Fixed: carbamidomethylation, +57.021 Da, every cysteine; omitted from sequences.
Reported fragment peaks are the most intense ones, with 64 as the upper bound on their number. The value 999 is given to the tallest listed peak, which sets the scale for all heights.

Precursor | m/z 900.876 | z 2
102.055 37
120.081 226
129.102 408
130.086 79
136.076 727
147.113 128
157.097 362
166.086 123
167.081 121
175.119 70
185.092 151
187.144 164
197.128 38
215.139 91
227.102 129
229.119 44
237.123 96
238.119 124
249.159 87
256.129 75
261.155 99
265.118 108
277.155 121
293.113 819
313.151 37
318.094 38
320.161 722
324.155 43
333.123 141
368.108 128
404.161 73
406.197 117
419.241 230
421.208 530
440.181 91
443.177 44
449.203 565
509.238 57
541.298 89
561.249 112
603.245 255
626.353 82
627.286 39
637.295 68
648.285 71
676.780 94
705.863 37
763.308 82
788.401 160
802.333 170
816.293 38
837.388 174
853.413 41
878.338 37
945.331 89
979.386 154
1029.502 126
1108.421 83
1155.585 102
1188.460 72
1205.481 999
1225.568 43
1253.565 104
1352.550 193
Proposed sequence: (carb)-IYEFPETDDEEENK (prob. 99%)
Elemental formula: C77H109N17O33
Calculated monoisotopic mass: 1799.7374 Da
From protein: Septin-7 (SEPTIN7, Q16181)
Protein positions: 222-235
Organism: Homo sapiens
Measured neutral mass: 1799.737 Da
Order not fixed by the main ion series: none
Peak assignments:
| m/z | ion |
|---|---|
| 147.113 | y1 |
| 261.155 | y2 |
| 648.285 | y5 |
| 763.308 | y6 |
| 878.338 | y7 |
| 979.386 | y8 |
| 1108.421 | y9 |
| 1205.481 | y10 |
| 603.245 | y10++ |
| 1352.550 | y11 |
| 676.780 | y11++ |
| 157.097 | b1 |
| 320.161 | b2 |
| 449.203 | b3 |
| 130.086 | y1-NH3 |
| 1188.460 | y10-NH3 |
| 129.102 | a1 |
| 421.208 | a3 |
| 227.102 | PE internal |
| 265.118 | YE-CO internal |
| 293.113 | YE internal |
| 440.181 | YEF internal |
| 443.177 | PETD internal |
| 102.055 | imm. E |
| 120.081 | imm. F |
| 136.076 | imm. Y |

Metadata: The sample was taken from Homo sapiens. The digesting enzyme was trypsin. Tandem mass spectra were obtained by HCD.